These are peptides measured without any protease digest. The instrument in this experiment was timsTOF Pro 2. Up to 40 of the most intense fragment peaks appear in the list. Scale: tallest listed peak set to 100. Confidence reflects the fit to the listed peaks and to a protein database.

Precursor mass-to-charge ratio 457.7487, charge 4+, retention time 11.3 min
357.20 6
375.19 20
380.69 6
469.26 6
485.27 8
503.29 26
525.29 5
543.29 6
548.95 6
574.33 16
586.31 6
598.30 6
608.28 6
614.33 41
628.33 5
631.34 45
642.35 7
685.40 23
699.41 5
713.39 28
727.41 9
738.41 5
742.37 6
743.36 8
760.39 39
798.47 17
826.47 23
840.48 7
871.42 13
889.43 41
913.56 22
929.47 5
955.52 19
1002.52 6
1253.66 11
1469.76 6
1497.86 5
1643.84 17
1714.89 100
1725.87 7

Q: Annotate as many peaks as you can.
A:
- 375.19: y3+ +EAR
- 503.29: y4+ +K
- 574.33: y5+ +A
- 631.34: y6+ +G
- 760.39: y7+ +E
- 380.69: y7++
- 889.43: y8+ +E
- 1002.52: y9+ +L
- 1643.84: y14+
- 1714.89: y15+ +A
- 727.41: b6+
- 826.47: b7+ +V
- 485.27: b13+++
- 357.20: y3-H2O+
- 614.33: y6-NH3+
- 742.37: y7-H2O+
- 743.36: y7-NH3+
- 871.42: y8-H2O+
- 699.41: a6+
- 798.47: a7+
- 543.29: internal KREE

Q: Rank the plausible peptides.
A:
1. LAKREEVLEEGAKEAR 99%

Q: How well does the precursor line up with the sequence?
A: The calculated value is m/z 457.7535, and the resulting error is -10.6 ppm.

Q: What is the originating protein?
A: Microtubule-associated protein 1A (Map1a, P34926), residues 334 to 349 (shared; other genes: 2).